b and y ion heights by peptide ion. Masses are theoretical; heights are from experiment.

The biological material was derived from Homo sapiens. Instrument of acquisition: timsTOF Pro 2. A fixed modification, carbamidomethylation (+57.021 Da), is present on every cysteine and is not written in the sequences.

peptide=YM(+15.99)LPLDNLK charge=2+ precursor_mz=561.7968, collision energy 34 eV
    260.197	47 "y2"
    311.106	43 "b2"
    374.240	23 "y3"
    424.190	28 "b3"
    489.267	36 "y4"
    602.351	42 "y5"
    699.404	100 "y6"
    812.488	95 "y7"
    863.397	14 "b7"
    959.523	27 "y8"
    976.481	38 "b8"

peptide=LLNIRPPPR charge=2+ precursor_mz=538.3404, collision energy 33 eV
    341.218	82 "b3"
    369.224	100 "y3"
    466.277	63 "y4"
    610.404	40 "b5"
    622.378	66 "y5"
    707.456	74 "b6"
    735.462	49 "y6"
    849.505	58 "y7"
    901.562	52 "b8"

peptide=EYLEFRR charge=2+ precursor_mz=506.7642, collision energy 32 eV
    293.113	64 "b2"
    331.220	70 "y2"
    478.288	61 "y3"
    607.331	70 "y4"
    720.415	100 "y5"
    838.409	70 "b6"
    883.478	18 "y6"

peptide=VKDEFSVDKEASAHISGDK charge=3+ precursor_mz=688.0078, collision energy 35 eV
    319.161	51 "y3"
    343.198	34 "b3"
    406.193	34 "y4"
    407.706	70 "y8 2+"
    472.240	49 "b4"
    507.746	36 "y10 2+"
    519.277	32 "y5"
    571.794	60 "y11 2+"
    589.290	39 "b10 2+"
    619.309	45 "b5"
    656.336	47 "y6"
    668.325	53 "b12 2+"
    703.844	50 "b13 2+"
    722.357	49 "y14 2+"
    727.373	44 "y7"
    772.373	100 "b14 2+"
    795.892	81 "y15 2+"
    805.409	33 "b7"
    814.405	18 "y8"
    860.413	56 "y16 2+"
    885.442	42 "y9"
    917.926	76 "y17 2+"
    920.436	24 "b8"
    981.974	42 "y18 2+"
    1014.485	29 "y10"
    1257.607	29 "y12"

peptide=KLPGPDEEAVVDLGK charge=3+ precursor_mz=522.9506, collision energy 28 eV
    242.186	42 "b2"
    317.218	18 "y3"
    396.261	31 "b4"
    432.245	28 "y4"
    433.716	50 "b8 2+"
    469.235	8 "b9 2+"
    518.769	46 "b10 2+"
    531.314	100 "y5"
    614.806	46 "y12 2+"
    630.382	58 "y6"
    663.333	51 "y13 2+"
    701.419	47 "y7"
    719.875	52 "y14 2+"
    737.383	12 "b7"
    830.462	32 "y8"
    866.425	27 "b8"
    937.463	35 "b9"
    1036.531	41 "b10"

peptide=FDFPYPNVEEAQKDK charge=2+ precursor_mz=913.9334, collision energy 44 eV
    262.140	96 "y2"
    263.103	95 "b2"
    410.171	89 "b3"
    507.224	100 "b4"
    589.330	96 "y5"
    670.287	69 "b5"
    718.373	82 "y6"
    847.416	86 "y7"
    946.484	45 "y8"
    980.451	82 "b8"
    1060.527	100 "y9"
    1157.580	83 "y10"
    1320.643	33 "y11"
    1417.696	74 "y12"
    1564.764	76 "y13"